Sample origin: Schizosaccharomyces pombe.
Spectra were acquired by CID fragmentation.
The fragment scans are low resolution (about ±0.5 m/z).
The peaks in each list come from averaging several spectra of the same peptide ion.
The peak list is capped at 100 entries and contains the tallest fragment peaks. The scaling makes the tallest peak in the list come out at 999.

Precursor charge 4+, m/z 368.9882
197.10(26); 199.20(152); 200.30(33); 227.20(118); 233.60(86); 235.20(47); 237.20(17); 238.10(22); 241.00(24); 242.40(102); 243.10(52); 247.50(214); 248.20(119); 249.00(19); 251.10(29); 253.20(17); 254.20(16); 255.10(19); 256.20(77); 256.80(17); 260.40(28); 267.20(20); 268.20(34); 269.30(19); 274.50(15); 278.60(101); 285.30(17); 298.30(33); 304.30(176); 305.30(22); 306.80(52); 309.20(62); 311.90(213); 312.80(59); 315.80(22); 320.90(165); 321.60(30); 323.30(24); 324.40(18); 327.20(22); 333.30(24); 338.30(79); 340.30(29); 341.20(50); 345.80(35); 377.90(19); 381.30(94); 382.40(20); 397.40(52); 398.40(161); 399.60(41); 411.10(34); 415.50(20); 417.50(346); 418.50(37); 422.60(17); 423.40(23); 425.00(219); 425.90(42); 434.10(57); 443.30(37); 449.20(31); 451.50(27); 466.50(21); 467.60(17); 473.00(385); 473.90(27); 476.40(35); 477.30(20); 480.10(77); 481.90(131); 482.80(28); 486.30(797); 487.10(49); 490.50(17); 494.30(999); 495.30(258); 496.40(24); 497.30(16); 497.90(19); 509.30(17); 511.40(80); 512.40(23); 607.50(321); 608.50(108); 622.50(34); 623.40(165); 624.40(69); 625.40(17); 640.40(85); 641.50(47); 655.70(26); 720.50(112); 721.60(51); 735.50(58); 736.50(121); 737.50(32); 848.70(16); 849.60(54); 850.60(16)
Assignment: QRLLEIILPHLK - 99%
Mods: none
Chemical formula: C69H121N19O16
Theoretical neutral mass: 1471.9239 Da
Share of listed intensity explained: 52%
Bonds covered: 7 of 11
Order not fixed by the main ion series: Q1-L3, H10-K12
Identified fragments: 199.20 [y3^2]; 494.30 [y4]; 304.30 [y5^2]; 720.50 [y6]; 417.50 [y7^2]; 278.60 [y7^3]; 398.40 [b3]; 511.40 [b4]; 640.40 [b5]; 320.90 [b5^2]; 473.00 [y8-H2O^2]; 267.20 [b2-H2O]; 268.20 [b2-NH3]; 381.30 [b3-NH3]; 623.40 [b5-NH3]; 736.50 [b6-NH3]; 425.00 [b7-H2O^2]; 607.50 [y5 or b10^2]; 382.40 [b3-NH3 iso1]; 495.30 [y4 iso1]; 512.40 [b4 iso1]; 624.40 [b5-NH3 iso1]; 641.50 [b5 iso1]; 721.60 [y6 iso1]; 737.50 [b6-NH3 iso1]